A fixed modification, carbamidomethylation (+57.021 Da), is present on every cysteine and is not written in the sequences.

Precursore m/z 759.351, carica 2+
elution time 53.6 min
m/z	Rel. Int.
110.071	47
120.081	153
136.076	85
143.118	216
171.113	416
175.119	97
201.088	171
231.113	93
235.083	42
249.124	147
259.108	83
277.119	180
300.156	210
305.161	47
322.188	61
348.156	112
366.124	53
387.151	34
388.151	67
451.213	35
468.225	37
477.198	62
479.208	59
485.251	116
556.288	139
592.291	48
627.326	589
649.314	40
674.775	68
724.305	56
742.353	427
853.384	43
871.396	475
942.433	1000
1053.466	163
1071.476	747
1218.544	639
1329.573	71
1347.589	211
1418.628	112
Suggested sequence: VAEFEAEDAAYFR 0.99
Modifications: none; Formula: C69H96N16O23; Theoretical neutral mass: 1516.6834 Da; Matched intensity: 92%; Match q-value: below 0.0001; Protein: Flagellar M-ring protein (fliF, A0A0B7GQF1); Observed mass: 1516.687 Da; Stretches of unproven order: none
Assignments:
| m/z | ion |
|---|---|
| 175.12 | y1 |
| 322.19 | y2 |
| 485.25 | y3 |
| 556.29 | y4 |
| 627.33 | y5 |
| 742.35 | y6 |
| 871.40 | y7 |
| 942.43 | y8 |
| 1071.48 | y9 |
| 1218.54 | y10 |
| 1347.59 | y11 |
| 1418.63 | y12 |
| 171.11 | b2 |
| 300.16 | b3 |
| 305.16 | y2-NH3 |
| 468.23 | y3-NH3 |
| 853.38 | y7-H2O |
| 1053.47 | y9-H2O |
| 1329.57 | y11-H2O |
| 143.12 | a2 |
| 201.09 | internal AE |
| 249.12 | internal EF-CO |
| 259.11 | internal EF-H2O |
| 277.12 | internal EF |
| 348.16 | internal AEF |
| 387.15 | internal AEDA |
| 477.20 | internal AEFE |
| 120.08 | imm. F |
| 136.08 | imm. Y |

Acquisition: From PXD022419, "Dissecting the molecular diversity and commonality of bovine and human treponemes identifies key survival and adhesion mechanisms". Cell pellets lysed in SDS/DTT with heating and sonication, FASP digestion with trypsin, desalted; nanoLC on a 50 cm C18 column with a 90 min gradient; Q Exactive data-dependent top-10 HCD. Recorded for this sample: organism: Treponema phagedenis; material: cell pellet. Digest: trypsin. Mass spectrometer: Q Exactive.